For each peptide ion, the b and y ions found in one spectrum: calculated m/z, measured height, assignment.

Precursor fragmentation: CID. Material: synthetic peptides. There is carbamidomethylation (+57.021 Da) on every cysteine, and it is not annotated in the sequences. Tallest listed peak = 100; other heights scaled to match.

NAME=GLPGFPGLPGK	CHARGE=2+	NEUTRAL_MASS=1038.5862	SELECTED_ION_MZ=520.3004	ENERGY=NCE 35
        Mass    INTENSITY   assignment
--------------------------------------
     301.187            5           y3
     435.248          100         y9++
     472.255            5           b5
     568.345            6           y6
     569.308            2           b6
     739.414            5           b8
     869.488            3           y9

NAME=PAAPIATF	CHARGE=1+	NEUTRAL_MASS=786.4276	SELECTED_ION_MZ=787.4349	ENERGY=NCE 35
        Mass    INTENSITY   assignment
--------------------------------------
     240.134            4           b3
     267.134            2           y2
     337.187            4           b4
     338.171            4           y3
     450.271           21           b5
     521.308           59           b6
     548.308          100           y5
     619.345           32           y6
     622.356           80           b7

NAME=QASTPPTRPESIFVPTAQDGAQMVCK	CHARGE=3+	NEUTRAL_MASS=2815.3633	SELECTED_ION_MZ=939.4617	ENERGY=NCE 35
        Mass    INTENSITY   assignment
--------------------------------------
     307.143            5           y2
     388.183            3           b4
     406.212            2           y3
     468.749            1         b9++
     533.270            2        b10++
     537.252            6           y4
     554.250            2        y10++
     576.786            1        b11++
     633.328            4        b12++
     653.300           78        y12++
     665.311            5           y5
     683.336            2           b7
     702.834           12        y13++
     706.862           14        b13++
     736.348            5           y6
     756.396           48        b14++
     776.368            5        y14++
     793.370           17           y7
     804.923            4        b15++
     832.910            3        y15++
     839.437            5           b8
     855.446            9        b16++
     876.426            6        y16++
     890.965            7        b17++
     908.396           24           y8
     954.994            2        b18++
     989.474            2        y18++
    1012.508            8        b19++
    1036.455           12           y9
    1041.019            2        b20++
    1065.532            2          b10
    1067.525            5        y19++
    1076.537            4        b21++
    1107.492            9          y10
    1118.048           22        y20++
    1140.566            9        b22++
    1166.575            4        y21++
    1206.087            8        b23++
    1208.540            6          y11
    1215.101           36        y22++
    1255.621           13        b24++
    1265.648           12          b12
    1305.593          100          y12
    1309.141           15        y24++
    1335.636            6        b25++
    1404.661            5          y13
    1412.717            3          b13
    1511.785           24          b14
    1551.729            2          y14

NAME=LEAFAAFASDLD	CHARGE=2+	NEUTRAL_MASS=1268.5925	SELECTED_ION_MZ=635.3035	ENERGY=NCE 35
        Mass    INTENSITY   assignment
--------------------------------------
     243.134            6           b2
     247.129            4           y2
     314.171            7           b3
     362.156            3           y3
     449.188           21           y4
     461.239           17           b4
     520.225           81           y5
     532.277           11           b5
     603.314          100           b6
     667.293           97           y6
     738.330           15           y7
     750.382           94           b7
     809.368           14           y8
     821.419           29           b8
     908.451            7           b9
     956.436            4           y9
    1023.478           17          b10
    1027.473            1          y10
    1136.562           11          b11

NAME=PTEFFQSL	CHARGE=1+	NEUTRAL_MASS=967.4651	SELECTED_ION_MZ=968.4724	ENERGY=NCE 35
        Mass    INTENSITY   assignment
--------------------------------------
     328.150           14           b3
     347.193            4           y3
     475.219           42           b4
     494.261            6           y4
     622.287           51           b5
     641.329           10           y5
     750.346          100           b6
     770.372            6           y6
     837.378           67           b7
     871.420            2           y7

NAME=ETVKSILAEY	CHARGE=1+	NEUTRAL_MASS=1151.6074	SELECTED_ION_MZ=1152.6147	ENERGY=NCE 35
        Mass    INTENSITY   assignment
--------------------------------------
     382.161            2           y3
     458.261            8           b4
     495.245            6           y4
     545.293            6           b5
     608.329            1           y5
     658.377           18           b6
     695.361            4           y6
     771.461           32           b7
     823.456           19           y7
     842.498           45           b8
     922.524            7           y8
     971.541          100           b9
    1023.572            5           y9

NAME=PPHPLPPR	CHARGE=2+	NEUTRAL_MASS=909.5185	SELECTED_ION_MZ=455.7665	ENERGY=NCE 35
        Mass    INTENSITY   assignment
--------------------------------------
     175.119            1           y1
     195.113            2           b2
     290.184           16         y5++
     332.172            3           b3
     358.714          100         y6++
     369.224            8           y3
     407.240            9         y7++
     429.224            1           b4
     482.309            4           y4
     542.309            2           b5
     579.361           36           y5
     716.420            6           y6

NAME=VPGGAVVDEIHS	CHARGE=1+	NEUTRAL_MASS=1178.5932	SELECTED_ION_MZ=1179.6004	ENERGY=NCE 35
        Mass    INTENSITY   assignment
--------------------------------------
     382.208            6           b5
     481.277           12           b6
     485.235            3           y4
     580.345            5           b7
     600.262            8           y5
     695.372           14           b8
     699.331            7           y6
     798.399            4           y7
     824.415           14           b9
     869.436            2           y8
     926.458           14           y9
     937.499           46          b10
     983.479          100          y10
    1074.558           89          b11
    1080.532           10          y11

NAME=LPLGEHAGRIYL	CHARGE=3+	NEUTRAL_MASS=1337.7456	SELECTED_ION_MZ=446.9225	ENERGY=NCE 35
        Mass    INTENSITY   assignment
--------------------------------------
     132.102            1           y1
     211.144           13           b2
     282.679            1         y4++
     295.165            4           y2
     311.190            1         y5++
     324.228           26           b3
     346.708            5         y6++
     359.698           10         b7++
     381.250            6           b4
     388.208            4         b8++
     408.249            3           y3
     415.238           14         y7++
     466.259            4         b9++
     479.759            3         y8++
     508.270           26         y9++
     510.292            7           b5
     522.801            3        b10++
     564.350          100           y4
     604.333           11        b11++
     613.338            5        y11++
     621.372           76           y5
     647.351            2           b6
     692.409           21           y6
     829.468            1           y7

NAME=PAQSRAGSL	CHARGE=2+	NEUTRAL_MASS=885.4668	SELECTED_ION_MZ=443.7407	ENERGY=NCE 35
        Mass    INTENSITY   assignment
--------------------------------------
     132.102            1           y1
     169.097           30           b2
     219.134            6           y2
     270.648            2         b5++
     276.155            2           y3
     297.156           24           b3
     306.167            3         b6++
     334.677            5         b7++
     347.193            4           y4
     359.696           10         y7++
     378.193           21         b8++
     384.188            9           b4
     395.214            5         y8++
     503.294            9           y5
     540.289           16           b5
     590.326           55           y6
     611.326            7           b6
     668.347            8           b7
     718.384          100           y7
     755.379            6           b8
     789.421           35           y8

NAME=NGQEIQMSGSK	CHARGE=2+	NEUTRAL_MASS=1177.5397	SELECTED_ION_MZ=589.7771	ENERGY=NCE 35
        Mass    INTENSITY   assignment
--------------------------------------
     172.072            2           b2
     234.145            4           y2
     255.123            2         y5++
     291.166           18           y3
     300.130           25           b3
     378.198           36           y4
     429.173           36           b4
     504.245           27         y9++
     509.239           47           y5
     532.756           16        y10++
     542.257           25           b5
     637.297          100           y6
     670.315           13           b6
     750.381           64           y7
     801.356           16           b7
     879.424           87           y8
     888.388           11           b8
     945.409            2           b9
    1007.483            9           y9
    1032.442            7          b10
    1064.504            2          y10

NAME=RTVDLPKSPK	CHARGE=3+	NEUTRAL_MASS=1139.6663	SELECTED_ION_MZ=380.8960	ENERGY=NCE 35
        Mass    INTENSITY   assignment
--------------------------------------
     129.582            2         b2++
     147.113            3           y1
     230.150            1         y4++
     244.166            2           y2
     258.156            1           b2
     278.676           27         y5++
     331.198            4           y3
     335.218          100         y6++
     341.698            1         b6++
     357.224            4           b3
     405.745            1         b7++
     449.261            6         b8++
     459.293            6           y4
     472.251           97           b4
     492.790            1         y9++
     497.788           14         b9++
     556.345           29           y5
     585.336           23           b5
     810.483            2           b7

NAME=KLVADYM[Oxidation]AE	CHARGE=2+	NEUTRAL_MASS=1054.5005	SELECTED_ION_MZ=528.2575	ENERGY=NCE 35
        Mass    INTENSITY   assignment
--------------------------------------
     219.098           38           y2
     242.186            5           b2
     341.255           44           b3
     366.133           18           y3
     412.292           30           b4
     419.212           14         b7++
     454.731           36         b8++
     644.223           23           y5
     690.382           25           b6
     715.260           56           y6
     814.329           12           y7
     837.417          100           b7
     908.455           81           b8
     927.413            2           y8

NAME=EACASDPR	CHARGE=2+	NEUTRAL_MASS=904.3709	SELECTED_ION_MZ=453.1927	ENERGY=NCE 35
        Mass    INTENSITY   assignment
--------------------------------------
     175.119            3           y1
     272.172          100           y2
     273.138           12         y5++
     353.153            8         y6++
     361.118            3           b3
     387.199           18           y3
     388.671            4         y7++
     432.155            6           b4
     474.231           27           y4
     519.187            3           b5
     545.268           16           y5
     634.214           57           b6
     705.298            2           y6
     776.336            3           y7